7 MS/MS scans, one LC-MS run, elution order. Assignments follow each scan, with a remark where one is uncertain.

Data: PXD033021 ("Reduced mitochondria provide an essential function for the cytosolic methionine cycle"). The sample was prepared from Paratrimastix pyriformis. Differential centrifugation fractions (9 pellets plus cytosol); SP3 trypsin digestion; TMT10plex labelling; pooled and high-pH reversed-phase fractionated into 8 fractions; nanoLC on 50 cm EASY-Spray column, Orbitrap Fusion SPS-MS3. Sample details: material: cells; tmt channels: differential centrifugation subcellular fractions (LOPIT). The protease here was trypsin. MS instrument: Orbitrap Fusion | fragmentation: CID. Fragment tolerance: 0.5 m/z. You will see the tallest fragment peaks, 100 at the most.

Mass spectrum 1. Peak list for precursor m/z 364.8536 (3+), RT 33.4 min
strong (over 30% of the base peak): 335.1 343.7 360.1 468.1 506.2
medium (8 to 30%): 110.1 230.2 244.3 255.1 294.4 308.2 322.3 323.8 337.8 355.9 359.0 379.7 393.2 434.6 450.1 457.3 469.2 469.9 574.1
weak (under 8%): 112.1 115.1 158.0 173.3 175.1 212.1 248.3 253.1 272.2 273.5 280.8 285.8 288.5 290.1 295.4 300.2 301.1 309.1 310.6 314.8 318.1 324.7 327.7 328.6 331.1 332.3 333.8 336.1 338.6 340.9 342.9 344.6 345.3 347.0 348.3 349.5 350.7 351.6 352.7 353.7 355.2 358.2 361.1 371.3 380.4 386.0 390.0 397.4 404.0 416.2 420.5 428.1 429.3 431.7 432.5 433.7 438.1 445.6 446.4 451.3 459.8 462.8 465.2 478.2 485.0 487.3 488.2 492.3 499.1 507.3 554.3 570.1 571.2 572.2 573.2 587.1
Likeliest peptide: none found
Observed mass: 1091.539 Da

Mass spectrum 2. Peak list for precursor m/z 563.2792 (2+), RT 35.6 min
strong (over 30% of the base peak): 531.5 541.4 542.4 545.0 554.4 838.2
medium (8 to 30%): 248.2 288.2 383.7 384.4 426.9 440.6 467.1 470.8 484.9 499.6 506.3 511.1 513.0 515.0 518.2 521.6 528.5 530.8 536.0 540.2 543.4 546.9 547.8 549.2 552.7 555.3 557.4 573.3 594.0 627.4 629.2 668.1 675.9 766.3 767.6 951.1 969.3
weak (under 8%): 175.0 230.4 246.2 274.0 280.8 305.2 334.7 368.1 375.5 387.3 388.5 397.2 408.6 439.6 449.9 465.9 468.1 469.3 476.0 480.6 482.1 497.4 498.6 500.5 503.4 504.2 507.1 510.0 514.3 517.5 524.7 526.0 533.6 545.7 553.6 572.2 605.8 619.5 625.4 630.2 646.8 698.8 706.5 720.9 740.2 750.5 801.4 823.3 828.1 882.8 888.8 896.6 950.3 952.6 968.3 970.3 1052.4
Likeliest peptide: no reliable match
Observed mass: 1124.544 Da

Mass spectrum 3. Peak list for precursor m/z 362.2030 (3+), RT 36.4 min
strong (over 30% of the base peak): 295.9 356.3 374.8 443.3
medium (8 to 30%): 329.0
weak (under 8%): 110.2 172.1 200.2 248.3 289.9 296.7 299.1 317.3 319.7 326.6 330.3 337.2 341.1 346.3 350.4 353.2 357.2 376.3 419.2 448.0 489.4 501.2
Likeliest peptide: no reliable match
Observed mass: 1083.587 Da

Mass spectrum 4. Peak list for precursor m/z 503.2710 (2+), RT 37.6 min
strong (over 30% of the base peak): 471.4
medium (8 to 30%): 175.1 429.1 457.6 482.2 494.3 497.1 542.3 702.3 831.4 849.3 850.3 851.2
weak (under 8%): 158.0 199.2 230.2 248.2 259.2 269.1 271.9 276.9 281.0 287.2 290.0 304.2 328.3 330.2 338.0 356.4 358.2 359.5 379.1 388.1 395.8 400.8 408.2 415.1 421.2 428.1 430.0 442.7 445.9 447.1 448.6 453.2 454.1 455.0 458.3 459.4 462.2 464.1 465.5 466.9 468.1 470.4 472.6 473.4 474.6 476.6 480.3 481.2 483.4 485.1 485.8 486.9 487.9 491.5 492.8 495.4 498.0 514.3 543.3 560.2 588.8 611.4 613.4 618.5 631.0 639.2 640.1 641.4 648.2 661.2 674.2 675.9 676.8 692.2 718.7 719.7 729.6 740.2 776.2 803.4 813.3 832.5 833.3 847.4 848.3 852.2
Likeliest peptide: [+229.1629]-GAAIC[+57.0215]ER
Reliability: 70%
Observed mass: 1004.527 Da
Fragment assignments:
175.1 → y1
287.2 → b1
304.2 → y2
330.2 → a2
358.2 → b2
429.1 → b3
430.0 → b3 13C
447.1 → y3-NH3
494.3 → prec-H2O++
514.3 → a4
542.3 → b4
543.3 → b4 13C
702.3 → b5 or y6-NH3
803.4 → a6
831.4 → b6
832.5 → b6 13C

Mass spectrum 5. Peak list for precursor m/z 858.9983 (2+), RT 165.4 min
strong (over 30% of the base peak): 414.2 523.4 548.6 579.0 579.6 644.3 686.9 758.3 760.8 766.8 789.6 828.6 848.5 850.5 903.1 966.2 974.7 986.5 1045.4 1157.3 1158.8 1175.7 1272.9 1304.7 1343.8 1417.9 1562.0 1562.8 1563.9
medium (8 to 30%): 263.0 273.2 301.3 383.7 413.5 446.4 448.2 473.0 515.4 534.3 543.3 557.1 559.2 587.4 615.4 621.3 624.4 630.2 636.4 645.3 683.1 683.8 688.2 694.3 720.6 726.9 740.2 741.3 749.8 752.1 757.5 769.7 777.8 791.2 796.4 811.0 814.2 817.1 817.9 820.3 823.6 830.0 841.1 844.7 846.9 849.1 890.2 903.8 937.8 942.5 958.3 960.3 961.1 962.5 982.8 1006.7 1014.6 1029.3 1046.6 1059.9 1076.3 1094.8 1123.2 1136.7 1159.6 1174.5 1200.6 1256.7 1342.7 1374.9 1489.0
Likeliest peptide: [+229.1629]-AIETLC[+57.0215]QLLASIR
Reliability: 85%
PTMs: a TMT 6/10/11-plex tag on the N-terminus and carbamidomethylation on C6
Source protein: non-specific serine/threonine protein kinase (PAPYR_2019, A0ABQ8UV66)
Location: 666-678
Observed mass: 1715.982 Da
Fragment assignments:
273.2 → a1
301.3 → b1
414.2 → b2
446.4 → y4
515.4 → a3
543.3 → b3
559.2 → y5
644.3 → b4
645.3 → b4 13C
757.5 → b5
942.5 → y8-H2O
1045.4 → b7
1046.6 → b7 13C
1158.8 → b8
1159.6 → b8 13C
1174.5 → y10
1342.7 → b10

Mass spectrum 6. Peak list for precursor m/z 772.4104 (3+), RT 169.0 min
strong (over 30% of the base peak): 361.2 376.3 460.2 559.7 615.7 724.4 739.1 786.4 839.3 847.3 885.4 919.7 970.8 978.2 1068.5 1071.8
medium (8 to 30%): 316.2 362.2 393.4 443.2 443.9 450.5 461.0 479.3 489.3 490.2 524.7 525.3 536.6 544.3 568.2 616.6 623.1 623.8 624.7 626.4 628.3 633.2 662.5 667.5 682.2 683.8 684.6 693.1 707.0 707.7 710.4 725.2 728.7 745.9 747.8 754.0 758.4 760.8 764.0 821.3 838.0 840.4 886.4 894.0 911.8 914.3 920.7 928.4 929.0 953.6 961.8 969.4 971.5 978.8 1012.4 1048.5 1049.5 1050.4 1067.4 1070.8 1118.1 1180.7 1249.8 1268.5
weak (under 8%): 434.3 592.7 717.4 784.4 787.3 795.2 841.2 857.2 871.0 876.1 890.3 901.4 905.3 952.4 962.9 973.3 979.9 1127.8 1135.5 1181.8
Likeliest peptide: [+229.1629]-GADSLLVYSLDLDTYVWR
Reliability: 99%
PTMs: a TMT 6/10/11-plex tag on the N-terminus
Source protein: Uncharacterized protein (PAPYR_7772, A0ABQ8UHE5)
Location: 391-408
Observed mass: 2314.209 Da
Fragment assignments:
361.2 → y2
362.2 → y2 13C
443.2 → y3-NH3 or b7++
460.2 → y3
461.0 → y3 13C
568.2 → b9++
615.7 → b10-H2O++
624.7 → b10++
724.4 → y5
725.2 → y5 13C
739.1 → b12++
758.4 → a6
786.4 → b6
787.3 → b6 13C
821.3 → y6-H2O
838.0 → b14-H2O++
839.3 → y6
840.4 → y6 13C
847.3 → b14++
885.4 → b7
886.4 → b7 13C
928.4 → b15++
952.4 → y7
978.2 → b16++
1048.5 → b8
1067.4 → y8
1135.5 → b9

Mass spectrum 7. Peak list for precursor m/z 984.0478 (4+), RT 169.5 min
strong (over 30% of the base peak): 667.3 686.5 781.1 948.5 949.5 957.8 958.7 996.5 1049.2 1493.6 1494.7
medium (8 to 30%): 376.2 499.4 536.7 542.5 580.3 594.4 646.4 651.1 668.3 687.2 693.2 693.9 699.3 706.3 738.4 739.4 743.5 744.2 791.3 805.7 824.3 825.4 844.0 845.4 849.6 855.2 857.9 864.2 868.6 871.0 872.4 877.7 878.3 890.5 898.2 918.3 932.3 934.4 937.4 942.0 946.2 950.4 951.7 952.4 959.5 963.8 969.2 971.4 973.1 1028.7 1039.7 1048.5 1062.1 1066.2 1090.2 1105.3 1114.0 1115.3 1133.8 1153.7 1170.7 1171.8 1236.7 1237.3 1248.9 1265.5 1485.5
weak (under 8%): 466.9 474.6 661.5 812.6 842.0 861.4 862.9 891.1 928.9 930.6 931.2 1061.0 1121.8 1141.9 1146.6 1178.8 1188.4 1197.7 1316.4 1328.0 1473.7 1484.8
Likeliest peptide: [+229.1629]-ALK[+229.1629]EDGDLAPLTAGATLMLMGSADALPLAPAPQVR
Reliability: 98%
PTMs: a TMT 6/10/11-plex tag on the N-terminus and a TMT 6/10/11-plex tag on K3
Source protein: ubiquitinyl hydrolase 1 (PAPYR_3697, A0ABQ8UU85)
Location: 75-109
Observed mass: 3932.162 Da
Fragment assignments:
499.4 → y4
594.4 → b7++
667.3 → y6
668.3 → y6 13C
686.5 → b9++
738.4 → y7
743.5 → a3
842.0 → b12++
877.7 → b13++
930.6 → y9-H2O
948.5 → y9
1039.7 → b17-H2O++
1048.5 → b17++
1062.1 → y21++
1114.0 → b18++
1170.7 → b19++ or b7-NH3
1493.6 → b26++